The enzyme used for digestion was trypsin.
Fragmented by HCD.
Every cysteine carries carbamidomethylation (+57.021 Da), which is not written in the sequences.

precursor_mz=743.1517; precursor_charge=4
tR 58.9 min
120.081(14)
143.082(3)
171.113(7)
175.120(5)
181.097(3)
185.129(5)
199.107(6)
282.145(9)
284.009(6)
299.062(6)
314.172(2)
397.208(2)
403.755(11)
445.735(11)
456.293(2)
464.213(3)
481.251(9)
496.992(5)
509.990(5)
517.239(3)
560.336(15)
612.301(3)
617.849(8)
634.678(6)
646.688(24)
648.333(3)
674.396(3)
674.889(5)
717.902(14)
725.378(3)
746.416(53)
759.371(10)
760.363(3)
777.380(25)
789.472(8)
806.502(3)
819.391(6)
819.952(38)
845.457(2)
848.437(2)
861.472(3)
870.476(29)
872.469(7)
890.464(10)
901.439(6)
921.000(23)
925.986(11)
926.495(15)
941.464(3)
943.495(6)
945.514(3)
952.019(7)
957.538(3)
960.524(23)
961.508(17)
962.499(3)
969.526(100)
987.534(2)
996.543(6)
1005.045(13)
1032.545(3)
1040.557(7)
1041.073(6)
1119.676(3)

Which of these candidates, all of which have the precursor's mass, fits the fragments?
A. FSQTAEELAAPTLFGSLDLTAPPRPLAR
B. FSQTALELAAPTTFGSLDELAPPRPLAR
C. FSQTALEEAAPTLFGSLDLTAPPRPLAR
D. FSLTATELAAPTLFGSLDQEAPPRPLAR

FSQTALELAAPTTFGSLDELAPPRPLAR, listed as B.

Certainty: 99%
Fragment ions: y18²⁺ at 969.526, y14²⁺ at 746.416, y15²⁺ at 819.952, y16²⁺ at 870.476, b7 at 777.380, y18³⁺ at 646.688, y18-H2O²⁺ at 960.524, y17²⁺ at 921.000, b9 at 961.508, y10²⁺ at 560.336, imm(F) at 120.081, y13²⁺ at 717.902, y19²⁺ at 1005.045, y7²⁺ at 403.755, b8 at 890.464, b7-H2O at 759.371, y7-NH3 at 789.472, y11²⁺ at 617.849, internal PT-CO at 171.113, y20²⁺ at 1040.557, b9-H2O at 943.495, y19-NH3²⁺ at 996.543, internal PT at 199.107, internal AL at 185.129, y1 at 175.120, y16-H2O²⁺ at 861.472, b6 at 648.333, y7 at 806.502, y12²⁺ at 674.396, b5-H2O at 517.239, b10 at 1032.545, b7-NH3 at 760.363, internal AA at 143.082, internal PT-H2O at 181.097, b4 at 464.213, y10 at 1119.676, internal ALE at 314.172, y4 at 456.293